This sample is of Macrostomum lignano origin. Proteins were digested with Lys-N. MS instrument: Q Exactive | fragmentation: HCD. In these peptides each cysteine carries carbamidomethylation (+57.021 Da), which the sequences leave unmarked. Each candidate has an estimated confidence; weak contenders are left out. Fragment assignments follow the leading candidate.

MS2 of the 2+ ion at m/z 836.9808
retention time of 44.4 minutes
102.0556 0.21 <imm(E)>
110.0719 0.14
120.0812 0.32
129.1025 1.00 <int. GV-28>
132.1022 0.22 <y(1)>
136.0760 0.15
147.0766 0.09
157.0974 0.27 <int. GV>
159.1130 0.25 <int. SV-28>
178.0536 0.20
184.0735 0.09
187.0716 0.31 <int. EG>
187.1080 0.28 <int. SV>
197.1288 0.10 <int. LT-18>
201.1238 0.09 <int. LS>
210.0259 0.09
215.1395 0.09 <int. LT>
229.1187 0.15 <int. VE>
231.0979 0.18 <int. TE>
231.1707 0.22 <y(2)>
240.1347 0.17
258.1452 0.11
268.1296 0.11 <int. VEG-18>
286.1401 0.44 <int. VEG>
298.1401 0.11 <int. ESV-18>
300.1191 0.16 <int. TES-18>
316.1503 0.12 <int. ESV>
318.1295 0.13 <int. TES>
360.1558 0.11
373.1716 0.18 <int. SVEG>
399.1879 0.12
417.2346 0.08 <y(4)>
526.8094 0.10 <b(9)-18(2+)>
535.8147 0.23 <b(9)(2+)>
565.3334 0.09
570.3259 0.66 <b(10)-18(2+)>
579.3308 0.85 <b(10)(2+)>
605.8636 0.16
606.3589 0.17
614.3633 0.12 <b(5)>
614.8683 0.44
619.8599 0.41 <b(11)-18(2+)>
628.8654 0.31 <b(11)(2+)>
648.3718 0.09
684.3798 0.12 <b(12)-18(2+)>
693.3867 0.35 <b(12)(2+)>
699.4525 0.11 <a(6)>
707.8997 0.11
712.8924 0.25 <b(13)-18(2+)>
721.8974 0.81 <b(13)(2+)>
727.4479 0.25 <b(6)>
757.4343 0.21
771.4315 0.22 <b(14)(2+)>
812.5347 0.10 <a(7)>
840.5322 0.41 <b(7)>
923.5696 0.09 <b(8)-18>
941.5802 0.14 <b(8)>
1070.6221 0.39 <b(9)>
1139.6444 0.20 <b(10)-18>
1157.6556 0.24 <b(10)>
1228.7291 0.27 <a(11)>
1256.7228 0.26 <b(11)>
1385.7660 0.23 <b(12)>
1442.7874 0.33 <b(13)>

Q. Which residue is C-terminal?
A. Leucine or isoleucine, written L/I.

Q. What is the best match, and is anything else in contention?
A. KLSREILTESVEGVL
Match confidence: near certain